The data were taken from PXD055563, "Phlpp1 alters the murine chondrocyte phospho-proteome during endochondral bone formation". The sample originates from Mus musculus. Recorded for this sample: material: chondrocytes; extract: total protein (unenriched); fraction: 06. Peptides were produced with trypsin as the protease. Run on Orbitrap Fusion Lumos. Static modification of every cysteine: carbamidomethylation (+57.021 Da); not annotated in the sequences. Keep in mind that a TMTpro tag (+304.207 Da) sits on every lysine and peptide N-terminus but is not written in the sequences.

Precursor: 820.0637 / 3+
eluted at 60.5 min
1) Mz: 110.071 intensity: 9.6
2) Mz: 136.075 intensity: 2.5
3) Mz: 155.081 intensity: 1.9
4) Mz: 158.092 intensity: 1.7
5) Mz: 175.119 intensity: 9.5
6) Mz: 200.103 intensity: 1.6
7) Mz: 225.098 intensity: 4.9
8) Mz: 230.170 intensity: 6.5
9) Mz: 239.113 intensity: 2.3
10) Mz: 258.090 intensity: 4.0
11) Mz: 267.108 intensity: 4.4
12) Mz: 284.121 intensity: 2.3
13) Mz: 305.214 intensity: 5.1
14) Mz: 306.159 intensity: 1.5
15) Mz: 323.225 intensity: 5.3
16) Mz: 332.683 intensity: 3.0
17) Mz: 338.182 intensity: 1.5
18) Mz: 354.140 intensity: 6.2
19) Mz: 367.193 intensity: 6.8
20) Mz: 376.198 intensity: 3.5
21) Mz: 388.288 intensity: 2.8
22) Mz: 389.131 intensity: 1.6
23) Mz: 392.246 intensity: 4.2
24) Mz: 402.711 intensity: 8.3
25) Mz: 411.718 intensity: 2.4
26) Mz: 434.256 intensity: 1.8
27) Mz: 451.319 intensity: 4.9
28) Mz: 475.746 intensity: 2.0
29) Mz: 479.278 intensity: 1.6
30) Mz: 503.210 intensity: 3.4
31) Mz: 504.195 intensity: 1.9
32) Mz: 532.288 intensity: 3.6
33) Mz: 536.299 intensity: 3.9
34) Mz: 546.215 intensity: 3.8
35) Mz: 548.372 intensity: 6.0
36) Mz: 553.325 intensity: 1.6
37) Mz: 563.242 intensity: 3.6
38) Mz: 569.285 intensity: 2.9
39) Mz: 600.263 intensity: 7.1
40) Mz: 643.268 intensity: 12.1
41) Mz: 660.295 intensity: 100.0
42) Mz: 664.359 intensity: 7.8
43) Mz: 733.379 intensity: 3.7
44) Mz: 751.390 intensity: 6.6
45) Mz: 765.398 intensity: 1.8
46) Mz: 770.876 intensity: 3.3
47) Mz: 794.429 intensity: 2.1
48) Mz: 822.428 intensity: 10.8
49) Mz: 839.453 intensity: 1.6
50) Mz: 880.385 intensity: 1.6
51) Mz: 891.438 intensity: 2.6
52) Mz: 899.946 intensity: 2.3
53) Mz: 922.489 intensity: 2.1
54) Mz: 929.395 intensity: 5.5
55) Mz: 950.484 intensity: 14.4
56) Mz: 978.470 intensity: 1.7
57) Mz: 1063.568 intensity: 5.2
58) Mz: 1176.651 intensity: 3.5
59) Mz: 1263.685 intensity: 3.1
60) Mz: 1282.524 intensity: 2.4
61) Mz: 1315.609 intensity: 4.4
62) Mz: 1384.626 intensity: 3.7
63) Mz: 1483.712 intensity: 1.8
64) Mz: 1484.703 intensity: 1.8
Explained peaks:
- 175.119: y1 +R
- 306.159: y2 +M
- 563.242: y4 +PC
- 660.295: y5 +P
- 929.395: y8 +PGD
- 1282.524: y11 +SHE
- 392.246: b1 +S
- 479.278: b2 +S
- 536.299: b3 +G
- 664.359: b4 +Q
- 751.390: b5 +S
- 822.428: b6 +A
- 950.484: b7 +Q
- 1063.568: b8 +L
- 1176.651: b9 +L
- 1263.685: b10 +S
- 765.398: b12^2 +HE
- 899.946: b15^2 +PGD
- 158.092: y1-NH3
- 546.215: y4-NH3
- 643.268: y5-NH3
- 733.379: b5-H2O
- 891.438: b15-NH3^2
- 794.429: a6
- 922.489: a7
- 155.081: int. PG
- 200.103: int. AQ
- 225.098: int. SH
- 239.113: int. HE-CO
- 258.090: int. PC
- 267.108: int. HE
- 338.182: int. LSH
- 354.140: int. SHE
- 389.131: int. PCM
- 110.071: imm. H
- 305.214: intact tag
Possible sequences:
  SSGQSAQLLSHEPGDPPCMR, near certain
Modified residues: only the fixed ones | Intensity explained: 72% | Protein match: Nuclear pore complex protein Nup93 (Nup93, Q8BJ71) | Taxon: Mus musculus | Measured neutral mass: 2457.169 Da | Order not fixed by the main ion series: H11-E12, P13-D15, P17-C18